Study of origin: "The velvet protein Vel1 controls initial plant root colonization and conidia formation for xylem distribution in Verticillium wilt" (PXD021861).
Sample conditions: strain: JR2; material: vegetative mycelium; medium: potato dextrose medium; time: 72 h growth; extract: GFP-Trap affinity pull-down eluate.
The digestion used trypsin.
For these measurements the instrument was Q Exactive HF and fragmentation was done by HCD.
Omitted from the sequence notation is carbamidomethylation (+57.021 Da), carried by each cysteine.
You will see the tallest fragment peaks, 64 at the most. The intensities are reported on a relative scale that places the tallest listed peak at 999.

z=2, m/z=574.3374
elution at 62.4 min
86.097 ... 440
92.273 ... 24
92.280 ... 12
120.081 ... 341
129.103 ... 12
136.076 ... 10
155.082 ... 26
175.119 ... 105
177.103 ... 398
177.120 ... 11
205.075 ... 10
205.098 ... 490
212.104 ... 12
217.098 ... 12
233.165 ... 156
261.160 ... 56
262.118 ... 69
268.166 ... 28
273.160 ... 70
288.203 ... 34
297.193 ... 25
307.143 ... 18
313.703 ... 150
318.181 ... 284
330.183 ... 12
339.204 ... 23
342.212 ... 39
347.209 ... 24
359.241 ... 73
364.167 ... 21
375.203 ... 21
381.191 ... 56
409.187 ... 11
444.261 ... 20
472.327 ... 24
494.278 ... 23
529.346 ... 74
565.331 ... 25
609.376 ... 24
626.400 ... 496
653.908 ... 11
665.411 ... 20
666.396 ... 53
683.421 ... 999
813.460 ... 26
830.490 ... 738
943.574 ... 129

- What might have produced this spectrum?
  GFLFGPGLALR 99%

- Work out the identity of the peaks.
  86.097	imm L/I
120.081	imm F
155.082	int GP
175.119	y1+
177.103	a2+
205.098	b2+
212.104	int GPG
233.165	int FL-CO
261.160	int FL
268.166	int PGL
288.203	y2+
313.703	y6++
318.181	b3+
339.204	int PGLA
342.212	y7++
359.241	y3+
472.327	y4+
529.346	y5+
565.331	prec-H2O++
609.376	y6-NH3+
626.400	y6+
666.396	y7-NH3+
683.421	y7+
813.460	y8-NH3+
830.490	y8+
943.574	y9+

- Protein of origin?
  adenine phosphoribosyltransferase (BJF96_g675, A0A2J8E926), residues 114 to 124 (shared; other genes: 1).

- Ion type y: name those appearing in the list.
  y1, y2, y3, y4, y5, y6, y7, y8 and y9.

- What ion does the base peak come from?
  m/z 683.421 represents y7+, namely the last 7 residues (GPGLALR), charge 1+.